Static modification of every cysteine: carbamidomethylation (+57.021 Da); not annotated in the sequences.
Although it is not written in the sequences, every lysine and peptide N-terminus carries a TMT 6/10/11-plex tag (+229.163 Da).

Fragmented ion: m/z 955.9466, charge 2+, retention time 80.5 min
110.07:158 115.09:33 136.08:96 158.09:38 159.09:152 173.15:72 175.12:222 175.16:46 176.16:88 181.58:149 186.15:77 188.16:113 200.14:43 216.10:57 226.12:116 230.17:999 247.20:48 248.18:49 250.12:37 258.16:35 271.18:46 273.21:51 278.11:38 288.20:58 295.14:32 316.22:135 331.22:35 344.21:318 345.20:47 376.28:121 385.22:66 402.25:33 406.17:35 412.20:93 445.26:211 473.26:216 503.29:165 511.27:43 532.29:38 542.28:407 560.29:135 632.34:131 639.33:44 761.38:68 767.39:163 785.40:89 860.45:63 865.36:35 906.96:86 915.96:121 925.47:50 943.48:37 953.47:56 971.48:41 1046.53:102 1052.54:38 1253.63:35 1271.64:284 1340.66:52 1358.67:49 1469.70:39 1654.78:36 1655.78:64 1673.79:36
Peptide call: NES(+79.97)PQWVEETNIR
Assignment confidence: high
Modified residues: phosphorylation on S3
Molecular formula: C76[13C]4H125N21[15N]O30P
Mass error: +0.6 ppm
Explained intensity: 69%
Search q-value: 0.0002
Protein match: Heterochromatin protein 1 (PF3D7_1220900, Q8I5K4)
Position in protein: 172-184
Protein's organism: Plasmodium falciparum
Observed mass: 1909.879 Da
Residues whose order the peaks leave open: P4-Q5
Annotated peaks:
110.07 158 ?
115.09 33 ?
136.08 96 ?
158.09 38 y1-NH3
159.09 152 Imm-W
173.15 72 ?
175.12 222 y1
175.16 46 ?
176.16 88 ?
181.58 149 ?
186.15 77 ?
188.16 113 ?
200.14 43 ?
216.10 57 int TN
226.12 116 int PQ
230.17 999 intact tag
247.20 48 ?
248.18 49 ?
250.12 37 ?
258.16 35 ?
271.18 46 y2-NH3
273.21 51 ?
278.11 38 ?
288.20 58 y2
295.14 32 ?
316.22 135 a1
331.22 35 ?
344.21 318 b1
345.20 47 ?
376.28 121 ?
385.22 66 y3-NH3
402.25 33 y3
406.17 35 ?
412.20 93 int PQW
445.26 211 a2
473.26 216 b2
503.29 165 y4
511.27 43 int PQWV
532.29 38 ?
542.28 407 b3-H3PO4
560.29 135 ?
632.34 131 y5
639.33 44 b4-H3PO4
761.38 68 y6
767.39 163 b5-H3PO4
785.40 89 ?
860.45 63 y7
865.36 35 b5
906.96 86 parent-H3PO4++
915.96 121 ?
925.47 50 ?
943.48 37 ?
953.47 56 b6-H3PO4
971.48 41 ?
1046.53 102 y8
1052.54 38 b7-H3PO4
1253.63 35 y10-H2O
1271.64 284 y10
1340.66 52 y11-H3PO4
1358.67 49 ?
1469.70 39 y12-H3PO4
1654.78 36 ?
1655.78 64 ?
1673.79 36 ?

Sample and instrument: The specimen is from Plasmodium falciparum 3D7. Recorded for this sample: strain: 3D7 DiCre PP7-HA:loxP; material: schizonts (saponin-lysed parasite pellet); medium: RPMI 1640 with Albumax II in human erythrocytes; extract: SMOAC phosphopeptide enrichment, basic reversed-phase fractionation; tmt channels: vehicle (DMSO) vs rapamycin-induced PP7 disruption, 5 each; fraction: fraction 4. Protease for the digest: trypsin. The measurements used Orbitrap Eclipse as the mass spectrometer and HCD for fragmentation.